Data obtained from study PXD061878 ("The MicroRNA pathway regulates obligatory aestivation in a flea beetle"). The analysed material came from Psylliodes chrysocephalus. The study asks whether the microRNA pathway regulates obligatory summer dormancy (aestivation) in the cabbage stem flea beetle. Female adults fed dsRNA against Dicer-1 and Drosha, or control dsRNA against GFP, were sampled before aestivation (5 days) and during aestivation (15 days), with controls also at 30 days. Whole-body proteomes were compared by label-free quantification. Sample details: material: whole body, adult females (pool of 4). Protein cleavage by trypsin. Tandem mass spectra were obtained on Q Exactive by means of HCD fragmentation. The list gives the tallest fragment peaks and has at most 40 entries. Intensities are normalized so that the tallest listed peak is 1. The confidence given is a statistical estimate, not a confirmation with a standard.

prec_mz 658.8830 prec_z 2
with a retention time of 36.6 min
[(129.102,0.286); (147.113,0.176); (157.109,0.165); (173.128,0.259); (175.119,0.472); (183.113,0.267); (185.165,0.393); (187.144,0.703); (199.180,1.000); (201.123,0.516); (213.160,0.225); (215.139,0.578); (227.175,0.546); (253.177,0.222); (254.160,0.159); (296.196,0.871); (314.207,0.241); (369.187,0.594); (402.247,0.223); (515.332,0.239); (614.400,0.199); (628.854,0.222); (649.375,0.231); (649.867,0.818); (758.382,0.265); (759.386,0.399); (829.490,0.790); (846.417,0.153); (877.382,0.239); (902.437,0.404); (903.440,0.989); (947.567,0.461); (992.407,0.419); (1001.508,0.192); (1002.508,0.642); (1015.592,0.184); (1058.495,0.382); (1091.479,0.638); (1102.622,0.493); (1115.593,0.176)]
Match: ITSSVSQVILNR
Certainty: 99%
Formula: C56H101N17O19 | Theoretical neutral mass: 1315.7460 Da | Cleavages seen: 7 of 11 | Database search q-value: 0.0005 | Protein's organism: Psylliodes chrysocephalus | Neutral mass: 1315.751 Da | Order not fixed by the main ion series: I1-T2, S4-V5, S6-Q7, L10-N11
Assignments:
| m/z | ion |
|---|---|
| 175.119 | y1 |
| 402.247 | y3 |
| 515.332 | y4 |
| 614.400 | y5 |
| 829.490 | y7 |
| 1015.592 | y9 |
| 1102.622 | y10 |
| 215.139 | b2 |
| 157.109 | y1-18 |
| 187.144 | a2 |
Likely co-fragmented peptide: VTIVGSPEAQWK, charge 2, m/z 657.86; its peaks: y1 147.113, b2 201.123, b3 314.207, y6 758.382, y8 902.437, y9 1001.508